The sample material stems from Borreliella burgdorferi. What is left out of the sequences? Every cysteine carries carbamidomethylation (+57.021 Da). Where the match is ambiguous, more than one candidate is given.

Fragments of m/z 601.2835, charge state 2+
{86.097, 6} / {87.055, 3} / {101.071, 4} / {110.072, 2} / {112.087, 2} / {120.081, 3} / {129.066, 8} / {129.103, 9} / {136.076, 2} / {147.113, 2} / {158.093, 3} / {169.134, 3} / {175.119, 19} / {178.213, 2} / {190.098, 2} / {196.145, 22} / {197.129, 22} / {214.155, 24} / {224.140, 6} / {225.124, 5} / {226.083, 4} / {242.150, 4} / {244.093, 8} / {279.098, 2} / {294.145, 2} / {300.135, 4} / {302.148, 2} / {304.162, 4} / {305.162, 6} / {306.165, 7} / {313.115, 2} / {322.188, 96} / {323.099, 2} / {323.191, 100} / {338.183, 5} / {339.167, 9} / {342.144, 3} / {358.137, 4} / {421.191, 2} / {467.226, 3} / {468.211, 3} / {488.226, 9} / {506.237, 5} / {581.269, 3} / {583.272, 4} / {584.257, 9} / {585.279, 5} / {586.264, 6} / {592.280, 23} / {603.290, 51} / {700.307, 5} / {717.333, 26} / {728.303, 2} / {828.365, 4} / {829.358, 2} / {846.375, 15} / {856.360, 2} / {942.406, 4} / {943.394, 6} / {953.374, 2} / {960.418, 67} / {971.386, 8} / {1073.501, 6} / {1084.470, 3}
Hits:
* QINENPW[Oxidation]ER - 0.99
Formula: C51H76N16O18
Theoretical neutral mass: 1200.5524 Da
Precursor error: +0.1 ppm
Matched intensity: 52%
Cleavages seen: 8 of 8
Assigned peaks: 86.097 [Imm-L/I] | 87.055 [Imm-N] | 101.071 [a1] | 112.087 [Imm-R-17] | 158.093 [y1-17] | 175.119 [y1] | 214.155 [a2] | 224.140 [b2-18] | 225.124 [b2-17] | 226.083 [internal-NE-18] | 242.150 [b2] | 244.093 [internal-NE] | 300.135 [internal-PW[Oxidation]] | 302.148 [y4^2] | 304.162 [y2] | 338.183 [b3-18] | 339.167 [b3-17] | 358.137 [internal-NEN] | 467.226 [b4-18] | 468.211 [b4-17] | 488.226 [y3-18] | 506.237 [y3] | 581.269 [b5-18] | 585.279 [y4-18] | 586.264 [y4-17] | 592.280 [precursor-18^2] | 603.290 [y4] | 700.307 [y5-17] | 717.333 [y5] | 828.365 [y6-18] | 829.358 [y6-18 isotope] | 846.375 [y6] | 942.406 [y7-18] | 943.394 [y7-17] | 960.418 [y7] | 1073.501 [y8]